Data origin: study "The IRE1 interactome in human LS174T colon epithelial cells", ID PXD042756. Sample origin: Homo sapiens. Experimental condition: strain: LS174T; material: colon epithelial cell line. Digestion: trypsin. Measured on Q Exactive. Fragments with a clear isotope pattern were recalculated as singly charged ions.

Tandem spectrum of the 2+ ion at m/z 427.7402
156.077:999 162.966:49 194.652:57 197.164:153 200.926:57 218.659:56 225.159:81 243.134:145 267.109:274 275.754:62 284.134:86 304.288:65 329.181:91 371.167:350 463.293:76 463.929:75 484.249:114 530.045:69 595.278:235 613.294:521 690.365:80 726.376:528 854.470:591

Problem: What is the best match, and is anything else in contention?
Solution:
  KIEISQH [99%]

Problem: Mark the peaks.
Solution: y(1) = 156.08 | y(2) = 284.13 | y(3) = 371.17 | y(4) = 484.25 | y(5) = 613.29 | y(6) = 726.38 | y(2)-NH3 = 267.11 | y(5)-H2O = 595.28 | b(2)-NH3 = 225.16 | p = 854.47 | int(IE) = 243.13 | int(ISQ) = 329.18

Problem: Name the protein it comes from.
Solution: Large ribosomal subunit protein eL43 (RPL37A, P61513), residues 28 to 34.

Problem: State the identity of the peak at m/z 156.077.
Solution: It is y(1) at m/z 156.077: the last residue (H), charge 1+.